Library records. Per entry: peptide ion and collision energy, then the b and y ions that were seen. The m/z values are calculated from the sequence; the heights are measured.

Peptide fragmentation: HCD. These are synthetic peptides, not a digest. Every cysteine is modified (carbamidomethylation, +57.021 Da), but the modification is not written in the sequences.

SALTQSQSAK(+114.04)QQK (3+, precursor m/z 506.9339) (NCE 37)
803.437[1000] "y6"
1018.528[930] "y8"
159.076[850] "b2"
645.368[610] "y4"
147.113[480] "y1"
716.405[470] "y5"
403.230[290] "y3"
931.496[260] "y7"
272.160[170] "b3"
275.171[170] "y2"
624.321[130] "y10^2+"
1146.586[110] "y9"
373.208[70] "b4"

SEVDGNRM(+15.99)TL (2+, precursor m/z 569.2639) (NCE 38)
217.082[1000] "b2"
822.377[360] "y7"
707.350[290] "y6"
921.446[160] "y8"
132.102[40] "y1"
233.150[40] "y2"
316.150[30] "b3"
650.329[30] "y5"
536.286[20] "y4"

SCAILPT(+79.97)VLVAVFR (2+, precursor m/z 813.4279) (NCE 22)
1081.581[1000] "y9"
432.191[570] "b4"
545.275[490] "b5"
1194.665[330] "y10"
319.107[250] "b3"
704.445[110] "y6"
322.187[80] "y2"
492.293[80] "y4"
597.836[80] "y10^2+"
248.070[70] "b2"
541.294[70] "y9^2+"
1307.749[70] "y11"
591.361[50] "y5"
421.256[40] "y3"
689.897[40] "y12^2+"
175.119[30] "y1"
654.378[30] "y11^2+"
1304.668[30] "b12"
1378.786[30] "y12"

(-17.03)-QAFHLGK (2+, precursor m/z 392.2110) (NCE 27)
467.204[1000] "b4"
204.134[850] "y2"
317.218[810] "y3"
454.277[510] "y4"
637.309[380] "b6"
301.176[360] "y5^2+"
580.288[320] "b5"
227.642[270] "y4^2+"
147.113[230] "y1"
601.346[110] "y5"
336.695[70] "y6^2+"
183.076[60] "b2"
330.145[30] "b3"

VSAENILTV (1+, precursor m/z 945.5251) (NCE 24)
614.314[1000] "b6"
727.398[770] "b7"
828.446[290] "b8"
501.230[180] "b5"
559.345[60] "y5"
387.187[50] "b4"
759.425[30] "y7"
332.218[20] "y3"
445.302[20] "y4"
688.388[20] "y6"
846.457[10] "y8"

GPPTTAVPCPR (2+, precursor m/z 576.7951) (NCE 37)
998.509[1000] "y9"
155.081[480] "b2"
529.255[470] "y4"
699.361[250] "y6"
800.408[240] "y7"
901.456[230] "y8"
628.324[170] "y5"
272.172[70] "y2"
252.134[60] "b3"
353.182[50] "b4"
548.284[50] "y10^2+"
175.119[40] "y1"
499.758[20] "y9^2+"
525.267[20] "b6"
432.202[10] "y3"

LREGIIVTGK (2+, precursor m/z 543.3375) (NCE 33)
682.425[1000] "b6"
204.134[990] "y2"
781.493[990] "b7"
305.182[970] "y3"
147.113[770] "y1"
882.541[540] "b8"
569.341[430] "b5"
939.562[380] "b9"
404.250[190] "y4"
341.716[80] "b6^2+"
517.334[80] "y5"
456.257[70] "b4"

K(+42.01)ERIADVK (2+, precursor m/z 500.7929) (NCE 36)
755.405[1000] "b6"
147.113[350] "y1"
246.181[350] "y2"
456.257[60] "b3"
854.473[60] "b7"
378.206[50] "b6^2+"
300.155[40] "b2"
569.341[30] "b4"
640.378[10] "b5"